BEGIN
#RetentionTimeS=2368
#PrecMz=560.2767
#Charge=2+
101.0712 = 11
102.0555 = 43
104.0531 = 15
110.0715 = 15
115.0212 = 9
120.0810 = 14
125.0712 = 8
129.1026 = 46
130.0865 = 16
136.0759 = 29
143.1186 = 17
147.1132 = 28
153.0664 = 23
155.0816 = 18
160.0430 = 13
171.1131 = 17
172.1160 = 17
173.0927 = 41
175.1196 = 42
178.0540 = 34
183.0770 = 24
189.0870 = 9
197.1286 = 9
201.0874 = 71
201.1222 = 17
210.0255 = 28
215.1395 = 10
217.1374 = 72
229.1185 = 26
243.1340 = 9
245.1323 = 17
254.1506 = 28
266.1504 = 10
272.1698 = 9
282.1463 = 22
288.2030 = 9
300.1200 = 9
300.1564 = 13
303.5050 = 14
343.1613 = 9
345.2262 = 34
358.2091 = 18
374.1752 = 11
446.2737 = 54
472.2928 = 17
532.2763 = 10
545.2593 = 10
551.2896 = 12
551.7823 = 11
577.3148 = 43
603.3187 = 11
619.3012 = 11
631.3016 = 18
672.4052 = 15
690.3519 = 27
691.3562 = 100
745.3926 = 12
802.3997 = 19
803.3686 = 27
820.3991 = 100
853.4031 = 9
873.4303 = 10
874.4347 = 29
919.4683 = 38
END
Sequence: EAVENMTGLR
Assignment confidence: 99%
PTMs: none; Chemical formula: C45H78N14O17S; Monoisotopic mass: 1118.5390 Da; Mass error: -0.1 ppm; Intensity explained: 50%; Bond coverage: 8 of 9; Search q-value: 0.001; Order taken from the database: E1-A2
Identified fragments: 102.0555 [a1] | 104.0531 [immonium M] | 143.1186 [internal-AV-CO] | 171.1131 [internal-AV] | 173.0927 [a2] | 175.1196 [y1] | 183.0770 [b2-H2O] | 201.0874 [b2] | 201.1222 [internal-VE-CO] | 229.1185 [internal-VE] | 282.1463 [b3-H2O] | 288.2030 [y2] | 300.1564 [b3] | 343.1613 [internal-VEN] | 345.2262 [y3] | 446.2737 [y4] | 577.3148 [y5] | 691.3562 [y6] | 803.3686 [y7-NH3] | 820.3991 [y7] | 919.4683 [y8]
Further peaks fit a co-eluting peptide: MIELDGTPNK/2 at m/z 559.28, with 147.1132 [y1] | 245.1323 [b2] | 358.2091 [y3] | 374.1752 [b3] | 631.3016 [y6] | 873.4303 [y8]

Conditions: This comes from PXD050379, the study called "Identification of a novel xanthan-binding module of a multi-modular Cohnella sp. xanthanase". Sample origin: Cohnella sp. Conditions of this sample: strain: 56 VKM B-36720; genome: JAZDQE000000000; material: culture supernatant (secretome); extract: in-gel tryptic digest. The sample was digested using trypsin. Acquired on Q Exactive HF with HCD.